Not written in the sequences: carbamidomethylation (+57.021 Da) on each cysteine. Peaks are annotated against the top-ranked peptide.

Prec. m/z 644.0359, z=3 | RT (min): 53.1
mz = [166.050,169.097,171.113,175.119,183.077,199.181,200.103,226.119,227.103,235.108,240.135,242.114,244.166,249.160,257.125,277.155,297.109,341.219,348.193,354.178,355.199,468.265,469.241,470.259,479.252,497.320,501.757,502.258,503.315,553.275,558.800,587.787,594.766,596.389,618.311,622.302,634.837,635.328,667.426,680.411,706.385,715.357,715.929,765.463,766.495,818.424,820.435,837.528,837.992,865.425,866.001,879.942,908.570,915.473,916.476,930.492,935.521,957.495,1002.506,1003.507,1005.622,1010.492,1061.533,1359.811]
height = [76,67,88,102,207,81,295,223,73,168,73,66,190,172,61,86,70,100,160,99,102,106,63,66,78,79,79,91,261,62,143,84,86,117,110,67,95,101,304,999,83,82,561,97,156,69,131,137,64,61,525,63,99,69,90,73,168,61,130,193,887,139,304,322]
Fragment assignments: 244.17: y(2)+ +PK, 341.22: y(3)+ +P, 171.11: y(3)++, 497.32: y(4)+ +R, 596.39: y(5)+ +V, 667.43: y(6)+ +A, 766.50: y(7)+ +V, 837.53: y(8)+ +A, 908.57: y(9)+ +A, 1005.62: y(10)+ +P, 503.32: y(10)++, 1359.81: y(14)+, 680.41: y(14)++, 715.93: y(15)++ +A, 765.46: y(16)++ +V, 866.00: y(19)++ +GGS, 200.10: b(2)+ +AQ, 257.13: b(3)+ +G, 183.08: b(2)-NH3+, 553.28: b(7)-H2O+, 169.10: internal AP, 226.12: internal APG, 240.14: internal PAA, 242.11: internal PGS, 355.20: internal SVAP
Rank 1: AQGGSVAPGSLPAAVAVRPPK
Est. probability: 0.99
Modified residues: none
Precursor mass error: +3.2 ppm
Backbone bonds with an ion: 14 of 20
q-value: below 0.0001
Measured neutral mass: 1929.086 Da

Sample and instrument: The sample comes from Cricetulus griseus. Experimental condition: strain: CHO-K1GS (non-antibody producing); material: cell pellet; medium: CD FortiCHO with 4 mM L-glutamine; treatment: cycloheximide before harvest; dose: 100 µg/ml for 5 min; time: 96 h (exponential phase). The proteins underwent trypsin digestion. Note that the data were acquired on Orbitrap Eclipse with HCD fragmentation.